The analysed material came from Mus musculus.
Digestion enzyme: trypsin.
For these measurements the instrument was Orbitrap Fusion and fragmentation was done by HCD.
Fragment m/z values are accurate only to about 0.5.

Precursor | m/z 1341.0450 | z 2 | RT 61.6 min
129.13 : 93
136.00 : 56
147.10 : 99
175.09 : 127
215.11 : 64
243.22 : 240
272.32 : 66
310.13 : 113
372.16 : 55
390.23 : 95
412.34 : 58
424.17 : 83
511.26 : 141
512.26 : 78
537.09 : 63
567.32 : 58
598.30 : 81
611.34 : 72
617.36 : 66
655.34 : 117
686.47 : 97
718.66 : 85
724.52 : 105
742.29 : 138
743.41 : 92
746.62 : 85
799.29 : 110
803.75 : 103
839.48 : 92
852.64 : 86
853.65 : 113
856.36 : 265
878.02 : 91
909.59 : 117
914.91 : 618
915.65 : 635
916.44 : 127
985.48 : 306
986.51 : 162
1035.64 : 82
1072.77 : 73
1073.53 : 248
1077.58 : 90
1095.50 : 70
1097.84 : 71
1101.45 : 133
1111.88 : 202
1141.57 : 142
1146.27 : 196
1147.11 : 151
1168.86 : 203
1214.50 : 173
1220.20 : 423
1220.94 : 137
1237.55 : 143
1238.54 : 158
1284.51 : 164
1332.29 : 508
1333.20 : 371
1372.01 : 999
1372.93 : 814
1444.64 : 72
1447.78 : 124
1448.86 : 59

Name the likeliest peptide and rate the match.
LEFFGFEDHDETGGDEGGSGSSNYK
P(correct): 0.99
Next best: none

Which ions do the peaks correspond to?
y1-18: 129.13
imm. Y: 136.00
y1: 147.10
a2: 215.11
b2: 243.22
y2: 310.13
b3-18: 372.16
b3: 390.23
y3: 424.17
y4: 511.26
y5: 598.30
y6: 655.34
y7: 742.29
y8: 799.29
y9: 856.36
y10 or b8: 985.48
y13: 1214.50
y23^2+: 1220.20
b10: 1237.55
y24^2+: 1284.51
precursor-18^2+: 1332.29
y15: 1444.64

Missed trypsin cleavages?
No missed cleavages.

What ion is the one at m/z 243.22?
The signal at m/z 243.22 corresponds to b2, namely the first 2 residues (LE), charge 1+.